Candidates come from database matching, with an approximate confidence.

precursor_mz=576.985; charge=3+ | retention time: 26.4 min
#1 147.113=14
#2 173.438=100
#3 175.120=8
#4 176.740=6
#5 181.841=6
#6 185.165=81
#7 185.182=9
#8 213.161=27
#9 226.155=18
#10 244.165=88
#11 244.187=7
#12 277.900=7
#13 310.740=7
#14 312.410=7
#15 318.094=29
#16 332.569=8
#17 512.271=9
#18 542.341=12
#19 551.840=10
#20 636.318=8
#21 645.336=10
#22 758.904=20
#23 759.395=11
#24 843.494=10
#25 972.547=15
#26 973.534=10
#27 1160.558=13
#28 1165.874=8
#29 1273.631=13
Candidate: VLSDDVKESTLANIPK [0.90]
Molecular formula: C75H129N19O27
Theoretical neutral mass: 1727.9305 Da
Bonds covered: 5 of 15
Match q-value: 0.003
Source protein: 3-oxoacyl-[acyl-carrier-protein] reductase (fabG, Q18B45)
Location: 196-211
Neutral mass: 1727.933 Da
Residues whose order the peaks leave open: V1-L2, S3-K7, S9-I14
Peaks accounted for: 244.165 is y2, 185.165 is a2, 318.094 is internal-SDD, 213.161 is b2, 758.904 is y14++, 226.155 is y2-H2O, 972.547 is y9, 147.113 is y1, 843.494 is y8

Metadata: The origin of the sample is Clostridioides difficile 630. Sample details: strain: 630; material: cell lysate; extract: RNA-bait pull-down eluate (streptavidin beads). Protein digestion was performed with trypsin. Fragmentation by HCD; spectra measured on Orbitrap Fusion.